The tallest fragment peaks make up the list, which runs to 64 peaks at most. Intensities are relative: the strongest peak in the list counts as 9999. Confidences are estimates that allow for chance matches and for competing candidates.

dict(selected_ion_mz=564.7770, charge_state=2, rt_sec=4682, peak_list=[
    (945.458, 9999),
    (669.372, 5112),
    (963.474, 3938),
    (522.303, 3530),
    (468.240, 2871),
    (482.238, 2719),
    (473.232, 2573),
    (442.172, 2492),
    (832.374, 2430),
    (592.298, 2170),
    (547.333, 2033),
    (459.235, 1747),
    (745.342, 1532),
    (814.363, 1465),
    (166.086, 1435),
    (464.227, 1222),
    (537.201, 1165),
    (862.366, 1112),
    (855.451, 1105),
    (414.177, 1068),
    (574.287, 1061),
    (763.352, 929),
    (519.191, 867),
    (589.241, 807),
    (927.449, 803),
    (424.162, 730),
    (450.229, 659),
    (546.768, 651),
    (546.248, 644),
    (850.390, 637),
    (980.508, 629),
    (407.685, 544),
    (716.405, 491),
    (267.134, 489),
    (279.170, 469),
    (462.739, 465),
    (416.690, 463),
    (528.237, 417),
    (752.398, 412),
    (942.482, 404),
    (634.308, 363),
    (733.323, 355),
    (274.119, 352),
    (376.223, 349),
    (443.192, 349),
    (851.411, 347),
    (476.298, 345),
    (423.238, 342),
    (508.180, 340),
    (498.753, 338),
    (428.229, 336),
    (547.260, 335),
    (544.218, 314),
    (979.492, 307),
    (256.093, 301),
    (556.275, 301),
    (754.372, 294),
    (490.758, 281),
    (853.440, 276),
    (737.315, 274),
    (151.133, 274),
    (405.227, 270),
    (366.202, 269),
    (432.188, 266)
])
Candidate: EGSWFRSLF - confident
Modifications: none
Precursor mass error: -0.5 ppm
Bond coverage: 7 of 8
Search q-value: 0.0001
From protein: Protein NipSnap homolog 1 (NIPSNAP1, Q9BPW8)
Protein's organism: Homo sapiens
Measured neutral mass: 1127.539 Da
Order not fixed by the main ion series: E1-G2
Assignments: y1 166.086, b3-H2O 256.093, internal SW 274.119, y2 279.170, y3 366.202, b7-H2O(2+) 416.690, y6(2+) 428.229, b4-H2O 442.172, y7-H2O(2+) 462.739, b8-H2O(2+) 473.232, b8(2+) 482.238, y4 522.303, b5-H2O 589.241, y5 669.372, b6-H2O 745.342, b6 763.352, b7-H2O 832.374, b7 850.390, y6 855.451, y7 942.482, b8-H2O 945.458, b8 963.474

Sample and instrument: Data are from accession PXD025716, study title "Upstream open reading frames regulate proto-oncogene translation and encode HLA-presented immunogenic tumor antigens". The sample is from Homo sapiens. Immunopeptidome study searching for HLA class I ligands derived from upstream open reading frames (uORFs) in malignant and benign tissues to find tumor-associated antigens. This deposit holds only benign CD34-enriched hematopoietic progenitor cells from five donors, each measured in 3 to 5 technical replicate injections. The sample: material: CD34-enriched hematopoietic progenitor cells from mobilized blood; clinical group: benign (no hematological malignancy); extract: HLA class I peptides (W6/32 immunoaffinity); method: nano-LC-MS/MS, Orbitrap Fusion Lumos, CID, positive. Protease: none. How were the ions fragmented? By CID.